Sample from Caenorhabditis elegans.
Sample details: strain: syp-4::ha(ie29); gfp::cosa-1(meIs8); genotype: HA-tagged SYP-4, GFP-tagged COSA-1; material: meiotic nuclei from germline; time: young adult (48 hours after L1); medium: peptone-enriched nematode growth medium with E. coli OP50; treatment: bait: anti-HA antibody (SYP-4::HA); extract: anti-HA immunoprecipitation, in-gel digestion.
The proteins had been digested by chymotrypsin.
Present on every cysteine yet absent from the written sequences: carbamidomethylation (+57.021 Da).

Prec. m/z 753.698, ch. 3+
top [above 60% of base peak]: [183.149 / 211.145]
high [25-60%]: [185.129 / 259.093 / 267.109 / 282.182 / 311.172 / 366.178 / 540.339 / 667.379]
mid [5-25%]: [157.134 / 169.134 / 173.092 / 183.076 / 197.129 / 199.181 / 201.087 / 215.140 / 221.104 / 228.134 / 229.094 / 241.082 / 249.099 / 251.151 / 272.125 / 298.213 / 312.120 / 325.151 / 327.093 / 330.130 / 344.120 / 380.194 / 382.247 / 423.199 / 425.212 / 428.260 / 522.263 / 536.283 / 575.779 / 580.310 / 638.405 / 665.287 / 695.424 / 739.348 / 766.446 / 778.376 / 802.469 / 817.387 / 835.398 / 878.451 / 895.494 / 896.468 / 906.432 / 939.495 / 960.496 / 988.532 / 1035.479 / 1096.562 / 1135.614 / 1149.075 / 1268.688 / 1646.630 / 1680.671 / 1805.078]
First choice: EHVPSDIGAEEAEEVGVEHLL
Conf.: 0.99
PTMs: none
Formula: C97H151N25O37
Intensity explained: 29%
Source protein: 26S proteasome non-ATPase regulatory subunit 7 (rpn-8, O61792)
Protein positions: 189-209
Marked peaks: 267.109 -> b2, 366.178 -> b3, 667.379 -> y6, 249.099 -> b2-H2O, 423.199 -> GVEH internal, 835.398 -> b8, 380.194 -> EHL internal, 906.432 -> b9, 382.247 -> y3, 895.494 -> y8, 766.446 -> y7, 1035.479 -> b10, 778.376 -> b7, 665.287 -> b6, 330.130 -> AEE internal, 312.120 -> AEE-H2O internal, 817.387 -> b8-H2O